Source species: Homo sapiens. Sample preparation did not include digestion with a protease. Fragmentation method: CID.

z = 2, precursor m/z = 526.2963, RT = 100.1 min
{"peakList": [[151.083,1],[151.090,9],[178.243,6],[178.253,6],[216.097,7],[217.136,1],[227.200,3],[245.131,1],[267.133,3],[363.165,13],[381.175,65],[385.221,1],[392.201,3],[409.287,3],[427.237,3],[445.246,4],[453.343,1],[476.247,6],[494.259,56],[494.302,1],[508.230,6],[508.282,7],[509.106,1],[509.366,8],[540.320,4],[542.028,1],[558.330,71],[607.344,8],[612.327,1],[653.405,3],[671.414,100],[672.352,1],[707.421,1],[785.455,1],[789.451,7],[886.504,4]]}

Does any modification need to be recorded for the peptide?
Negative.

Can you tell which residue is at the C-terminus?
Phenylalanine, symbol F.

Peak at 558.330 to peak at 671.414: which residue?
Taking the difference yields 113.084, in agreement with leucine or isoleucine (L/I), residue mass 113.084.

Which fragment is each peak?
internal NT at 216.097, a2+ at 217.136, b2+ at 245.131, y2+ at 267.133, y3-H2O+ at 363.165, y3+ at 381.175, b4-H2O+ at 427.237, b4+ at 445.246, y4-H2O+ at 476.247, y4+ at 494.259, b5-H2O+ at 540.320, b5+ at 558.330, y5+ at 607.344, b6-H2O+ at 653.405, b6+ at 671.414, b7+ at 785.455, y7-H2O+ at 789.451, b8+ at 886.504

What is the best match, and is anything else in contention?
LMSLIINTF, probability 99%